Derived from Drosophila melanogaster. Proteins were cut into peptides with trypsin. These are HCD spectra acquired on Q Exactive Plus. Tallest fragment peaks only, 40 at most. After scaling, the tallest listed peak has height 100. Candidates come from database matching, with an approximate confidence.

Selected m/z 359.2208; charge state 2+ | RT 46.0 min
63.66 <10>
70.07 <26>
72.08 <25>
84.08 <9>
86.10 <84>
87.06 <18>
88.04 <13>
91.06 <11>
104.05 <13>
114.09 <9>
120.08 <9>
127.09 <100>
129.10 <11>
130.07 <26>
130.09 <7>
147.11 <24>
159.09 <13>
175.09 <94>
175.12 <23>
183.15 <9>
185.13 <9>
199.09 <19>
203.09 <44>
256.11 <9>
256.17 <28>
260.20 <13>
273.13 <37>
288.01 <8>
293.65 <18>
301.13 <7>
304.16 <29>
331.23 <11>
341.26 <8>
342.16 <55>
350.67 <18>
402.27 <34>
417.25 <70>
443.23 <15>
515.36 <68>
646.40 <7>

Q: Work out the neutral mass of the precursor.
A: Result 716.427 Da; calc: (m/z − 1.00728) × 2.

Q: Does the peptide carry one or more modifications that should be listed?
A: No modification to report.

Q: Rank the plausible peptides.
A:
- AMIAAIK (confidence 99%)

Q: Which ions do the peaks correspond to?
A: 175.09: a2, 86.10: imm(L/I), 515.36: y5, 203.09: b2, 402.27: y4, 256.17: internal IAA, 147.11: y1, 260.20: y2, 104.05: imm(M), 331.23: y3, 129.10: y1-H2O, 84.08: imm(K-NH3), 130.09: y1-NH3, 646.40: y6

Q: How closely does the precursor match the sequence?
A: The theoretical m/z is 359.2200, which gives an error of +2.2 ppm.

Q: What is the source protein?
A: WD repeat-containing protein 55 homolog (CG14722, Q8T088), residues 138 to 144.